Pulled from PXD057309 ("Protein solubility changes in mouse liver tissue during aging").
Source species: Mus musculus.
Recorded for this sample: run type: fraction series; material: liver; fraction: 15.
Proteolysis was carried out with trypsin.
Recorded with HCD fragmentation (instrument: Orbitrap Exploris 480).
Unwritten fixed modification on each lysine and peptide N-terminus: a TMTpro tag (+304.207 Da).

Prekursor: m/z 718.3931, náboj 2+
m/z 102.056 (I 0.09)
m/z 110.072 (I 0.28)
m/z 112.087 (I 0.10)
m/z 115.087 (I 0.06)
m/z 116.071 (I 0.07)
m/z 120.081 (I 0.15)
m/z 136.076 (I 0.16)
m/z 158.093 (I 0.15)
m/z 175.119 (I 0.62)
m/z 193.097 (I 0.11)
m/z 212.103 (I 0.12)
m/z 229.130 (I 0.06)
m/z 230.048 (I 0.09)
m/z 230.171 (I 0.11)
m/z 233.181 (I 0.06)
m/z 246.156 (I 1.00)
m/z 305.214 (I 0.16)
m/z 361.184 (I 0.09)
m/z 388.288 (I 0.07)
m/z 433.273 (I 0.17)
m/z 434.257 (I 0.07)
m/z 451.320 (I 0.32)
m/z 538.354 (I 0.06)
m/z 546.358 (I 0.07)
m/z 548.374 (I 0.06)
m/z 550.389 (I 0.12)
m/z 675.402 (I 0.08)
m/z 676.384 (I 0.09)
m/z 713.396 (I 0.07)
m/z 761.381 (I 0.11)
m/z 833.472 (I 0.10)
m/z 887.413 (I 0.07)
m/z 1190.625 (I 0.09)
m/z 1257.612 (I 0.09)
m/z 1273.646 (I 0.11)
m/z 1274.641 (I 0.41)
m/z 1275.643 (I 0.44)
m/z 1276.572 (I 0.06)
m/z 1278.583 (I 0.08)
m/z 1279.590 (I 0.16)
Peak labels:
102.056	immonium E
112.087	immonium R-NH3
158.093	y1-NH3
175.119	y1
229.130	y2-NH3
246.156	y2
305.214	tag ion
361.184	y3
433.273	b1
546.358	b2
675.402	b3
761.381	y7
833.472	b5
1190.625	b8
Match: QLESAIEDAR
Estimated confidence: almost certain
Organism: Mus musculus
Precursor neutral mass: 1434.772 Da